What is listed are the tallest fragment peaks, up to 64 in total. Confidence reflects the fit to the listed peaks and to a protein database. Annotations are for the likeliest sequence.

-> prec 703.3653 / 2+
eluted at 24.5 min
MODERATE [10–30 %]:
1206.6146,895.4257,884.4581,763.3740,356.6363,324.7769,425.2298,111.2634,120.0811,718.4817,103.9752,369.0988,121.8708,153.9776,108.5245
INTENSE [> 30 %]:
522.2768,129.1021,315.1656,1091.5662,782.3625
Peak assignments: 425.2298 y3 +MFK, 522.2768 y4 +P, 782.3625 y6 +ME, 1091.5662 y9 +PVI, 315.1656 b3 +KAD, 884.4581 b8, 129.1021 y1-H2O, 120.0811 imm. F
Proposed sequence: KADPVIMEPMFK
Match confidence: 90%
Chemical formula: C64H104N14O17S2; Theoretical neutral mass: 1404.7145 Da; Bond coverage: 4 of 11; Protein: Elongation factor G (fusA, A0A4P9C8N5); Location: 594-605; Taxon: Eubacterium maltosivorans; Precursor neutral mass: 1404.716 Da

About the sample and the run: Origin (species): Eubacterium maltosivorans. Recorded for this sample: material: cells; medium: basal medium with 2.5 g/L peptone and 2.5 g/L yeast extract; time: late exponential phase. Cleavage enzyme: trypsin. Data were collected with HCD fragmentation on Orbitrap Exploris 480.